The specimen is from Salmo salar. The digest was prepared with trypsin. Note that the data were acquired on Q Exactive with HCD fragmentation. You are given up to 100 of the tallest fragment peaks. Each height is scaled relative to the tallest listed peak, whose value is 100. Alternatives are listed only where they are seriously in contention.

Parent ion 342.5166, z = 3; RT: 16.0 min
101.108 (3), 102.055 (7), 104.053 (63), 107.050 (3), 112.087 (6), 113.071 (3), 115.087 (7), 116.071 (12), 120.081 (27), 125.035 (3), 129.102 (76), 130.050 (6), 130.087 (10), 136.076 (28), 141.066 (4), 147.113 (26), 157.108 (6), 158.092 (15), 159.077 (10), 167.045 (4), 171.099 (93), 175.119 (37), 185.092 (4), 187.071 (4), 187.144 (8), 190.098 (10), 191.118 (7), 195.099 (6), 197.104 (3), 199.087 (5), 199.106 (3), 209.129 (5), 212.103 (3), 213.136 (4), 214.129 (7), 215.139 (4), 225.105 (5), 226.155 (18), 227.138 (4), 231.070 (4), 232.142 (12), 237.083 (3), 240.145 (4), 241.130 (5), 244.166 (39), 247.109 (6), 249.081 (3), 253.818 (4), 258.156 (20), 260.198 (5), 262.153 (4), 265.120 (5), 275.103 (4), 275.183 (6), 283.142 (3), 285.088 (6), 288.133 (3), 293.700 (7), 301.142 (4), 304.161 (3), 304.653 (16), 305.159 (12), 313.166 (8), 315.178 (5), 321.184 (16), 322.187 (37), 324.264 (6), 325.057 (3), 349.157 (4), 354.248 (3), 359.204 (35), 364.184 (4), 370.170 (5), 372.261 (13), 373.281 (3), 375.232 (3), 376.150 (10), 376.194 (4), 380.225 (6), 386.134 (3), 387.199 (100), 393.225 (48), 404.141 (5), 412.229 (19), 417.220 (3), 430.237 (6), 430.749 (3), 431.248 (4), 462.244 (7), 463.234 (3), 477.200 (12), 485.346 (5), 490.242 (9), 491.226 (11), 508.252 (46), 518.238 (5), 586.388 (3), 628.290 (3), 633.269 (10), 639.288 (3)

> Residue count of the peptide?
8 residues in total.

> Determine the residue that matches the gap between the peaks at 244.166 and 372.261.
The peaks are 128.095 apart, matching lysine (K) with residue mass 128.095.

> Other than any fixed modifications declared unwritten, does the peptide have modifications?
Yes, the peptide has oxidation on M1.

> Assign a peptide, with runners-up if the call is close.
M(ox)EYTLKPK
Probability correct: 0.99
Runners-up: none

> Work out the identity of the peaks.
101.108,immonium K
102.055,immonium E
104.053,immonium M
129.102,y1-H2O
130.087,y1-NH3
136.076,immonium Y
147.113,y1
226.155,y2-H2O
227.138,y2-NH3
244.166,y2
293.700,y5++
321.184,parent-CH4SO+++
354.248,y3-H2O
372.261,y3
375.232,y6++
376.150,b3-CH4SO
430.749,y7-H2O++
477.200,b4-CH4SO
485.346,y4
586.388,y5

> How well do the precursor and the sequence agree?
Compared with the calculated m/z (342.5160), the error amounts to +1.6 ppm.

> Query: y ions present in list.
y1, y2, y3, y4, y5 and y6.

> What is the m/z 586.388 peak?
The peak at m/z 586.388 belongs to y5, i.e. the last 5 residues (TLKPK), charge 1+.